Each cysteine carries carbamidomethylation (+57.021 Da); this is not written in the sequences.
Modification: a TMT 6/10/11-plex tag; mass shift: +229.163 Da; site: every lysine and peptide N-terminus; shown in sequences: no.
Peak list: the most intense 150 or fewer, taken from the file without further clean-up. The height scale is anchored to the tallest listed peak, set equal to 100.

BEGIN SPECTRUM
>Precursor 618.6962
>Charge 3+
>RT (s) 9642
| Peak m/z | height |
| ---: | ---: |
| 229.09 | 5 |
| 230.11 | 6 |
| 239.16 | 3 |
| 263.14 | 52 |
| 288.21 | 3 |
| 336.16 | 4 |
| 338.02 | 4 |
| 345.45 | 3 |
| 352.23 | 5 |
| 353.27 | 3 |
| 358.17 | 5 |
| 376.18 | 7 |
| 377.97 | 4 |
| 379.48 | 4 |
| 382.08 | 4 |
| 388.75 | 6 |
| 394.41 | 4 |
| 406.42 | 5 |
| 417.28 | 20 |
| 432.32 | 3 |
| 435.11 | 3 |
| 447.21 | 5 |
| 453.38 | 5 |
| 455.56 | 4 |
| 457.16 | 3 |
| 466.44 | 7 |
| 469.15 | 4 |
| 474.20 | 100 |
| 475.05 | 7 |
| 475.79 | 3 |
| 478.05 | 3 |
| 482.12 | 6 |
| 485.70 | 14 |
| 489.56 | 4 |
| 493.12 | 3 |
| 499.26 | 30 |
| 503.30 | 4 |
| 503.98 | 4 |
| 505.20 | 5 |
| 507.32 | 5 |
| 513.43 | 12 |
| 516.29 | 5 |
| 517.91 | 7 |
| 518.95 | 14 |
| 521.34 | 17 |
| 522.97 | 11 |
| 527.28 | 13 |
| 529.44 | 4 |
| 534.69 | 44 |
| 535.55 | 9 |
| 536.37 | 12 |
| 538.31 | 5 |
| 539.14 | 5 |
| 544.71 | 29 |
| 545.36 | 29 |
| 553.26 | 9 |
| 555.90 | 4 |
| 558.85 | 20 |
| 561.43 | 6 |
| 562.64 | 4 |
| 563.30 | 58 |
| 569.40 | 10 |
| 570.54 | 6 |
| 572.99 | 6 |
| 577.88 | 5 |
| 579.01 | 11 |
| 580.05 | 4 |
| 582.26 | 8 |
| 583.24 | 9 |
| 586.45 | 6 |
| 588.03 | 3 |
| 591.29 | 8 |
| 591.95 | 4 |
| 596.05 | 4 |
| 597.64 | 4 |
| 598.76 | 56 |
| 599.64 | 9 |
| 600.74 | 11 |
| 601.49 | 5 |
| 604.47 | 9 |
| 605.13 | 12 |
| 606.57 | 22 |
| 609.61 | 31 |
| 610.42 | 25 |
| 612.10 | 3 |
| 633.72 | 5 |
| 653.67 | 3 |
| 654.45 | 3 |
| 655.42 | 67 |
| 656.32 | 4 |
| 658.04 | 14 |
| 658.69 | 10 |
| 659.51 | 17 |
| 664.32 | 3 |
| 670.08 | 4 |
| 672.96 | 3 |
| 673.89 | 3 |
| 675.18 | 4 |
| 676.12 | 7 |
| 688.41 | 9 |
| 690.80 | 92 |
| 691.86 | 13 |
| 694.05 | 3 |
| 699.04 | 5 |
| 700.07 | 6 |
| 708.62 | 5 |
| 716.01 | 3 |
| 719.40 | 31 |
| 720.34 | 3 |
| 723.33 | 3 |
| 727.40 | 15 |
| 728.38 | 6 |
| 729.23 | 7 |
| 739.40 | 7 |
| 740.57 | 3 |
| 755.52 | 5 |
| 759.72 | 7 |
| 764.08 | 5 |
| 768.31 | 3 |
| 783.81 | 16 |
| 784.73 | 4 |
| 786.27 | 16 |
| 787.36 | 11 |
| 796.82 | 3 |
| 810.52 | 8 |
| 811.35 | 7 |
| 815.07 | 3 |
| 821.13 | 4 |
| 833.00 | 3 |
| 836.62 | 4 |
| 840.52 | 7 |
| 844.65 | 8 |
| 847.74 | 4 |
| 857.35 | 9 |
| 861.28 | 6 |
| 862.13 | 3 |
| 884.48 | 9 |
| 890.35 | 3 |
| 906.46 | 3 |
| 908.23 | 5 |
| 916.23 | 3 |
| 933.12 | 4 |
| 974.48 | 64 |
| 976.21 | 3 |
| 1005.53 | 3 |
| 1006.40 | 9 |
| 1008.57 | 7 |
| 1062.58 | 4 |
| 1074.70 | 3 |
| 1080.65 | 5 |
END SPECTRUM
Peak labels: y3 +ELR = 417.28, y4 +G = 474.20, y5 +A = 545.36, y7 +AL = 729.23, y8 +G = 786.27, y9 +A = 857.35, y10²⁺ +L = 485.70, b3 +ALL = 527.28, b6 +MPE = 884.48, b8²⁺ +LA = 534.69, b9²⁺ +G = 563.30, b11²⁺ +AL = 655.42, b12²⁺ +A = 690.80, b13²⁺ +G = 719.40, b14²⁺ +E = 783.81, a5 = 727.40, a3 or b7²⁺ = 499.26, y12²⁺ or b10²⁺ = 598.76, y6 or b4 = 658.04, y4 isotope = 475.05
Peptide call: ALLMPELAGALAGELR
Assignment confidence: almost certain, 99%
PTMs: only the fixed ones; Chemical formula: C80[13C]4H145N20[15N]O23S; Calculated monoisotopic mass: 1853.0647 Da; Precursor error: +1.1 ppm; Explained intensity: 41%; Bond coverage: 9 of 15; Cleavage: one end was not made by the enzyme

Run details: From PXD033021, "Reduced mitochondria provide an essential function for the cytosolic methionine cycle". The sample was taken from Paratrimastix pyriformis. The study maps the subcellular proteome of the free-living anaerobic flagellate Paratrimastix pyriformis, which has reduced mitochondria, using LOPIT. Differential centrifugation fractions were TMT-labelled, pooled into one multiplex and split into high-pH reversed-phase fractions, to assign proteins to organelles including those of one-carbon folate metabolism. Conditions of this sample: material: cells; tmt channels: differential centrifugation subcellular fractions (LOPIT). Proteolysis: trypsin. Instrument used: Orbitrap Fusion. Fragmentation used: CID. Fragment m/z values are accurate only to about 0.5.